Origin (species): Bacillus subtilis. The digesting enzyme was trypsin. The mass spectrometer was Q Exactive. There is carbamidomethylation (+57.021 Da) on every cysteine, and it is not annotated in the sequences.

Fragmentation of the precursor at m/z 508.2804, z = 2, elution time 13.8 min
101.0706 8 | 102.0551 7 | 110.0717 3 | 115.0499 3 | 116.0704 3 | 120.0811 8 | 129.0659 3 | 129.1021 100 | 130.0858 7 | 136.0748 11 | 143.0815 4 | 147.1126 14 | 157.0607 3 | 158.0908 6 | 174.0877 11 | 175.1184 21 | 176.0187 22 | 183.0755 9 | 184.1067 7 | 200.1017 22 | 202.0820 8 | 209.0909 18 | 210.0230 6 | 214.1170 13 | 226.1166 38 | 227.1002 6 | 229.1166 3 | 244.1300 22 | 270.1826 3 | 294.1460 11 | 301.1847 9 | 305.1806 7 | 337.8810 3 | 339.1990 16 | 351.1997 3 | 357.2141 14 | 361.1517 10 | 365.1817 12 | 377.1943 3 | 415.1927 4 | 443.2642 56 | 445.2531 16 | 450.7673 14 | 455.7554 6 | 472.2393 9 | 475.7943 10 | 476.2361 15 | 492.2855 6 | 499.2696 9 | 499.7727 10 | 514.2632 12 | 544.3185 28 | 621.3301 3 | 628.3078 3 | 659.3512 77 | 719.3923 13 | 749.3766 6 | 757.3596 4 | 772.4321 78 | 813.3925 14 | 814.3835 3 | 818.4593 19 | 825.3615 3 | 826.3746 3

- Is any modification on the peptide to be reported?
  Negative.

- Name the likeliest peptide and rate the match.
  DKLDVNGVR
Posterior probability: 99%

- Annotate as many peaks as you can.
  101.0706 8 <n/a> | 102.0551 7 <n/a> | 110.0717 3 <n/a> | 115.0499 3 <n/a> | 116.0704 3 <n/a> | 120.0811 8 <n/a> | 129.0659 3 <n/a> | 129.1021 100 <n/a> | 130.0858 7 <n/a> | 136.0748 11 <n/a> | 143.0815 4 <n/a> | 147.1126 14 <n/a> | 157.0607 3 <n/a> | 158.0908 6 <y1-NH3> | 174.0877 11 <n/a> | 175.1184 21 <y1> | 176.0187 22 <n/a> | 183.0755 9 <n/a> | 184.1067 7 <n/a> | 200.1017 22 <n/a> | 202.0820 8 <n/a> | 209.0909 18 <n/a> | 210.0230 6 <n/a> | 214.1170 13 <internal VN> | 226.1166 38 <b2-H2O> | 227.1002 6 <b2-NH3> | 229.1166 3 <internal LD> | 244.1300 22 <b2> | 270.1826 3 <n/a> | 294.1460 11 <n/a> | 301.1847 9 <n/a> | 305.1806 7 <n/a> | 337.8810 3 <n/a> | 339.1990 16 <b3-H2O> | 351.1997 3 <n/a> | 357.2141 14 <b3> | 361.1517 10 <n/a> | 365.1817 12 <n/a> | 377.1943 3 <n/a> | 415.1927 4 <n/a> | 443.2642 56 <n/a> | 445.2531 16 <y4> | 450.7673 14 <y8 2+> | 455.7554 6 <n/a> | 472.2393 9 <b4> | 475.7943 10 <n/a> | 476.2361 15 <n/a> | 492.2855 6 <n/a> | 499.2696 9 <precursor-H2O 2+> | 499.7727 10 <precursor-NH3 2+> | 514.2632 12 <n/a> | 544.3185 28 <y5> | 621.3301 3 <n/a> | 628.3078 3 <n/a> | 659.3512 77 <y6> | 719.3923 13 <n/a> | 749.3766 6 <n/a> | 757.3596 4 <n/a> | 772.4321 78 <y7> | 813.3925 14 <n/a> | 814.3835 3 <n/a> | 818.4593 19 <n/a> | 825.3615 3 <n/a> | 826.3746 3 <n/a>

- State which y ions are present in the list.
  y1, y4, y5, y6, y7 and y8.

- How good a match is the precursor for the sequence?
  From the calculated m/z, 508.2802, an error of +0.4 ppm follows.

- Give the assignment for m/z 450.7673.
  The annotation at m/z 450.7673 is y8 2+, which stands for the last 8 residues (KLDVNGVR), charge 2+.